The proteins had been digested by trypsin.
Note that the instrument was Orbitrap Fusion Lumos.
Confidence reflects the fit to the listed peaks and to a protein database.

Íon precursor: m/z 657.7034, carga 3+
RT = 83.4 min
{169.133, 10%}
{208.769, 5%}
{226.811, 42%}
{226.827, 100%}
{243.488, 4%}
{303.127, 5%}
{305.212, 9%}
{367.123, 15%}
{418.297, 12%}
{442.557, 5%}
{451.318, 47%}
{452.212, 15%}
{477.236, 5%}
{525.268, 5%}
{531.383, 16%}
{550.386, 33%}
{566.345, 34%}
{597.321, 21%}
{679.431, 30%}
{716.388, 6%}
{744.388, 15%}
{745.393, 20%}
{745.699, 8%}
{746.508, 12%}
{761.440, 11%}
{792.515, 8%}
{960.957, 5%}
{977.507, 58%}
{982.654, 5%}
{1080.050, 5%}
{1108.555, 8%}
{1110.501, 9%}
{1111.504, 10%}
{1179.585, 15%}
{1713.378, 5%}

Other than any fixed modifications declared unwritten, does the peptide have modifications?
Yes. Mods: a TMTpro tag on the N-terminus, deamidation on N3 and a TMTpro tag on K12.

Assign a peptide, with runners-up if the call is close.
[+304.2071]-LLN[+0.9840]DTDMAIIDK[+304.2071] 95%

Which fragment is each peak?
tag ion at 305.212, b1 at 418.297, y1 at 451.318, b2 at 531.383, y2 at 566.345, y8-NH3(2+) at 597.321, y3 at 679.431, b4 at 761.440, y4 at 792.515, b6 at 977.507, b7 at 1108.555, b8 at 1179.585